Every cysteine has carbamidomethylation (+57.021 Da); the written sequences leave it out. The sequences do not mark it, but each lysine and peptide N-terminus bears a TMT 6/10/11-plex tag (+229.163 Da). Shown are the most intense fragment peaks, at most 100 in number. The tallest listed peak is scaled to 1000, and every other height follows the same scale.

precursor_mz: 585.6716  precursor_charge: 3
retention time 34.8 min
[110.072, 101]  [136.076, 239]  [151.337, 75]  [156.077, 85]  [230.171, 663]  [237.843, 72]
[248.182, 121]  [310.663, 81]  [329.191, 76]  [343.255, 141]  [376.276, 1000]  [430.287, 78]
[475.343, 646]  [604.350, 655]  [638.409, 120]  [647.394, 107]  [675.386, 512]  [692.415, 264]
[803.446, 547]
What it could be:
1. LSSSAQINSYVK (99%)
Mods: only the fixed ones; Molecular formula: C72[13C]8H133N17[15N]2O24; Calculated monoisotopic mass: 1753.9980 Da; Mass error: -2.9 ppm; Explained intensity: 84%; Backbone bonds with an ion: 8 of 11; Species: Danio rerio; Order not shown by the fragments: I7-S9
Interpreted peaks: 376.276 is y1, 230.171 is whole tag, 604.350 is b4, 475.343 is y2, 803.446 is b6, 675.386 is b5, 136.076 is imm Y, 343.255 is b1, 638.409 is y3, 647.394 is a5, 430.287 is b2

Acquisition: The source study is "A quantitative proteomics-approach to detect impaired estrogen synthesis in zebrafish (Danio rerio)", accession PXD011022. Source species: Danio rerio. Sample details: material: liver; time: 21 days exposure. enzyme=trypsin. The measurements were made on Q Exactive.